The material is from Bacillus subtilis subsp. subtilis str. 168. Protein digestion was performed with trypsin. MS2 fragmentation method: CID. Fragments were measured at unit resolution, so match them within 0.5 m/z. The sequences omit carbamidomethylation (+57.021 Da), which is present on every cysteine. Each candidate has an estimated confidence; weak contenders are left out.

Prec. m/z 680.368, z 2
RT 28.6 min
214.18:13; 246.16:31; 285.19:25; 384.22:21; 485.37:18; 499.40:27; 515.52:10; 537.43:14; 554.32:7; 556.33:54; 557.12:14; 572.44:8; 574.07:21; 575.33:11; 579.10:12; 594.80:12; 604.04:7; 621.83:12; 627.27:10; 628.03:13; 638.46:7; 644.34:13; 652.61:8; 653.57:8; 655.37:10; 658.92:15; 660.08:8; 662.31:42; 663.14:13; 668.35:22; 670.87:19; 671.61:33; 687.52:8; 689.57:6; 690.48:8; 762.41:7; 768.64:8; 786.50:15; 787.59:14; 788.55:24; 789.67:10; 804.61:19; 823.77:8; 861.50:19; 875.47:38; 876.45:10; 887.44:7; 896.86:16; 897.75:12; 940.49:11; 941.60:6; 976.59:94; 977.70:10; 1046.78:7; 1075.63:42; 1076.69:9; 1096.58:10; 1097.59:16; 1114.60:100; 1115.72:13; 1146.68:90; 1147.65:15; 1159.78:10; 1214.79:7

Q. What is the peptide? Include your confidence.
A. NVAVTSTMGPGVKV - 0.99

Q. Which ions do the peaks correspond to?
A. 246.16 is y2; 499.40 is y5; 556.33 is y6; 687.52 is y7; 788.55 is y8; 875.47 is y9; 976.59 is y10; 1075.63 is y11; 1146.68 is y12; 574.07 is y12²⁺; 214.18 is b2; 285.19 is b3; 384.22 is b4; 485.37 is b5; 572.44 is b6; 861.50 is b9; 1114.60 is b12; 554.32 is b6-H2O; 655.37 is b7-H2O; 786.50 is b8-H2O; 940.49 is b10-H2O; 1096.58 is b12-H2O; 1097.59 is b12-NH3; 1214.79 is a13; 671.61 is precursor-H2O²⁺; 789.67 is y8 isotope; 876.45 is y9 isotope; 977.70 is y10 isotope; 1076.69 is y11 isotope; 1115.72 is b12 isotope; 1147.65 is y12 isotope

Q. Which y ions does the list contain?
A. y2, y5, y6, y7, y8, y9, y10, y11 and y12.

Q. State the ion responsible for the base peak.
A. m/z 1114.60 is due to b12, that is, the first 12 residues (NVAVTSTMGPGV), charge 1+.

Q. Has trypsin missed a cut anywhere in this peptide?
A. It contains 1, located after K13.